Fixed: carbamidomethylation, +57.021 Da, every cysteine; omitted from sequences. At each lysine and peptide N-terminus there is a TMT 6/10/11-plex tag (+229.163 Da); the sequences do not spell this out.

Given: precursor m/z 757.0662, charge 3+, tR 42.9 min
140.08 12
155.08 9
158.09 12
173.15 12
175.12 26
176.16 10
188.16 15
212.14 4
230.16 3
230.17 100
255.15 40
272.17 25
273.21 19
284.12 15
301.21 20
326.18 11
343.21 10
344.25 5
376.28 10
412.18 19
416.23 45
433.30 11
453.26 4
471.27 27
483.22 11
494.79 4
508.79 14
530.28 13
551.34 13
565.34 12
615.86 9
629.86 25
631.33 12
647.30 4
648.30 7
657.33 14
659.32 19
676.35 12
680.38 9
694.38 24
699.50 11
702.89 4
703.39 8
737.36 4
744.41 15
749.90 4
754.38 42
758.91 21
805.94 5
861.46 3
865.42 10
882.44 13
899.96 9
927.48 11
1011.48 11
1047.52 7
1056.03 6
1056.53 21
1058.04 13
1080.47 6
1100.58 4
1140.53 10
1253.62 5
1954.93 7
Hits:
#1 ADNEKLEEQPGEQAPR - 0.99
Modifications: only the fixed ones
Chemical formula: C90[13C]8H159N25[15N]2O34
Precursor mass error: +0.7 ppm
Matched intensity: 71%
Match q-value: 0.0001
Protein match: Hepatoma-derived growth factor-related protein 2 (Hdgfl2, Q3UMU9)
Location: 567-582
Species: Mus musculus
Measured neutral mass: 2268.177 Da
Fragment assignments: 155.08: internal-PG, 158.09: y(1)-NH3, 175.12: y(1), 230.17: cleaved tag, 255.15: y(2)-NH3, 272.17: y(2), 273.21: a(1), 284.12: internal-PGE, 301.21: b(1), 326.18: y(3)-NH3, 343.21: y(3), 412.18: internal-EQPG, 416.23: b(2), 453.26: y(4)-H2O, 471.27: y(4), 483.22: internal-PGEQA, 508.79: b(5)^2, 530.28: b(3), 565.34: b(6)^2, 629.86: b(7)^2, 631.33: a(4), 657.33: y(6), 659.32: b(4), 694.38: b(8)^2, 737.36: y(7)-NH3, 749.90: b(9)-NH3^2, 754.38: y(7), 805.94: y(12)^2, 861.46: y(13)-H2O^2, 865.42: y(8)-NH3, 882.44: y(8), 899.96: b(12)^2, 927.48: y(14)^2, 1011.48: y(9), 1140.53: y(10), 1253.62: y(11)

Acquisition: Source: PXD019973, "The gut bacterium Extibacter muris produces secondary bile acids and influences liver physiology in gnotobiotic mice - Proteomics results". The analysed material came from Mus musculus. Experimental condition: material: liver. Protease: trypsin. Acquisition instrument: Q Exactive HF.